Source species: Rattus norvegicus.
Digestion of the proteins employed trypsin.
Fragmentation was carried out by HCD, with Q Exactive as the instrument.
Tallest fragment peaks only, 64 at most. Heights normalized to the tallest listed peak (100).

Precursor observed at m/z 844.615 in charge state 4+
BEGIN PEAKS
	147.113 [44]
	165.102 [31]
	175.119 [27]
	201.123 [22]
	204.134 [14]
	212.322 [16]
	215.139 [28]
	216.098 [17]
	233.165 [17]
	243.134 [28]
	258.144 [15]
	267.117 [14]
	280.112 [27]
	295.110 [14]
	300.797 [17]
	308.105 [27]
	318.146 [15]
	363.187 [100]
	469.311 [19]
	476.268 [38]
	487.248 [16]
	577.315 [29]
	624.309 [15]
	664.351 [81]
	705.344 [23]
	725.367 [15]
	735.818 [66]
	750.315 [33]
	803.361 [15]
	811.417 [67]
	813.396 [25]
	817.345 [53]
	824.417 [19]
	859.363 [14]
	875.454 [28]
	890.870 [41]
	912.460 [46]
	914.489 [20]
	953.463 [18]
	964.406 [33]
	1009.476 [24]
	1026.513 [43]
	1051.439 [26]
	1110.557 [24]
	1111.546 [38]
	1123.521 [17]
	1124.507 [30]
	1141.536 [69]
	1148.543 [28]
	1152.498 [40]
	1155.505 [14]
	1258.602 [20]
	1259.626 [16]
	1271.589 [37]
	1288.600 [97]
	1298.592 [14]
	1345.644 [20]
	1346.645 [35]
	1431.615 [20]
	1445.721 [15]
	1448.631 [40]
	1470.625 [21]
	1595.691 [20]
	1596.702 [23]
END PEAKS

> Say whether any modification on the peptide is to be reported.
Yes, it bears oxidation on M16 and carbamidomethylation on C18.

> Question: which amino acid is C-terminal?
K = lysine.

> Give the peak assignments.
y(1) = 147.113 | y(3) = 363.187 | y(4) = 476.268 | y(5) = 577.315 | y(6) = 664.351 | y(7) = 811.417 | y(8) = 912.460 | y(9) = 1026.513 | y(10) = 1141.536 | y(11) = 1288.600 | y(12) = 1448.631 | y(13) = 1595.691 | b(5) = 487.248 | b(6) = 624.309 | b(7) = 725.367 | b(8) = 824.417 | b(9) = 953.463 | b(12) = 1298.592 | b(14) = 1470.625 | b(14)(2+) = 735.818 | b(15)(2+) = 817.345 | b(16)(2+) = 890.870 | b(17)(2+) = 964.406 | y(2)-H2O = 258.144 | y(9)-NH3 = 1009.476 | y(10)-H2O = 1123.521 | y(10)-NH3 = 1124.507 | y(11)-NH3 = 1271.589 | y(12)-NH3 = 1431.615 | internal TV = 201.123 | internal TI = 215.139 | internal NT = 216.098 | internal M(+15.99)F-CO = 267.117 | internal FC(+57.02)-CO = 280.112 | internal M(+15.99)F = 295.110 | internal FC(+57.02) = 308.105 | y(13) iso1 = 1596.702

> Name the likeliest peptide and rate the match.
KSDGVHTVETEDGDYM(+15.99)FC(+57.02)FDNTFSTISEK
Assignment confidence: 99%

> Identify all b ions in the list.
b5, b6, b7, b8, b9, b12, b14, b15, b16 and b17.

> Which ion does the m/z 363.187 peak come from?
The signal at m/z 363.187 is annotated y(3): the last 3 residues (SEK), charge 1+.